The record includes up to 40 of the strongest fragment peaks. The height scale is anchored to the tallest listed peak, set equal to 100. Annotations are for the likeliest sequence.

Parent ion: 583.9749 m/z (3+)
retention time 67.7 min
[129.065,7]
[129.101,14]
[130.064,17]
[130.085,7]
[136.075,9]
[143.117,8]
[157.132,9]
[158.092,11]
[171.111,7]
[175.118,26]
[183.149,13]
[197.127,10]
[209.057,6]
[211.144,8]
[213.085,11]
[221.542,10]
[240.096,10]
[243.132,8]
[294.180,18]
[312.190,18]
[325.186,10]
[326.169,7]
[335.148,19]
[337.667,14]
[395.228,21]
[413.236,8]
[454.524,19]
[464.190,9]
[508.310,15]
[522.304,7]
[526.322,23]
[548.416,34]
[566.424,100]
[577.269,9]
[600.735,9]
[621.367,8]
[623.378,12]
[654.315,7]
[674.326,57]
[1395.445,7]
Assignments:
175.118: y1
335.148: y2
464.190: y3
577.269: y4
674.326: y5
337.667: y5 2+
312.190: b3
413.236: b4
526.322: b5
623.378: b6
158.092: y1-NH3
294.180: b3-H2O
395.228: b4-H2O
508.310: b5-H2O
171.111: a2
183.149: internal PL-CO
197.127: internal PV
211.144: internal PL
243.132: internal LE
326.169: internal PVE
Possible sequences:
#1 TPLTIPPVEQPLEC(+57.02)R, probability 99%
Chemical formula: C77H128N20O24S
Monoisotopic mass: 1748.9131 Da
Explained intensity: 50%
Cleavages seen: 9 of 14
Source protein: Uncharacterized protein (NITMOv2_2406, A0A0K2GCY4)
Residues: 30-44
Species: Nitrospira moscoviensis
Observed mass: 1748.903 Da

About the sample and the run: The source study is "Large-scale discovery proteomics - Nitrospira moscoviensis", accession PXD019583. The sample under study is from Nitrospira moscoviensis. The sample: run type: fraction series; strain: M-1; genome: NZ_CP011801.1; material: cells; medium: NOB mineral salts medium with nitrite; setting: membrane bioreactor, steady state; extract: soluble protein fraction, high pH reversed-phase fractionated; fraction: high pH fraction 4. Digestion enzyme: trypsin. Mass spectrometer: Q Exactive.